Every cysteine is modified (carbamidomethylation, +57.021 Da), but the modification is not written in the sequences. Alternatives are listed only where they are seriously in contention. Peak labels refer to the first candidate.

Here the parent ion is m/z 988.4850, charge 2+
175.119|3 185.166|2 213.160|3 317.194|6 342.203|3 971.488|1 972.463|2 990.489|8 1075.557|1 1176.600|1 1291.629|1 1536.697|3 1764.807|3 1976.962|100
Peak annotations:
- 1075.557: y9
- 1176.600: y10
- 1291.629: y11
- 213.160: b2
- 342.203: b3
- 971.488: y8-NH3
- 185.166: a2
Suggested sequence: IVEVDEDTSAYDKNHIK [0.90]
Modified residues: none | Error: +1.0 ppm | Taxon: Streptomyces rimosus | Measured neutral mass: 1974.955 Da | Cleavage: one end was not made by the enzyme

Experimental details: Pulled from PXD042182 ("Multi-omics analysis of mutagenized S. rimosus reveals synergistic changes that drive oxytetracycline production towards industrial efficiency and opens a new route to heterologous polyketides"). Organism of origin: Streptomyces rimosus subsp. rimosus. Conditions of this sample: material: cells. The digesting enzyme was trypsin. Mass spectrometer used: Q Exactive HF. Processing: isotope clusters collapsed and converted to charge 1; other peaks left as measured.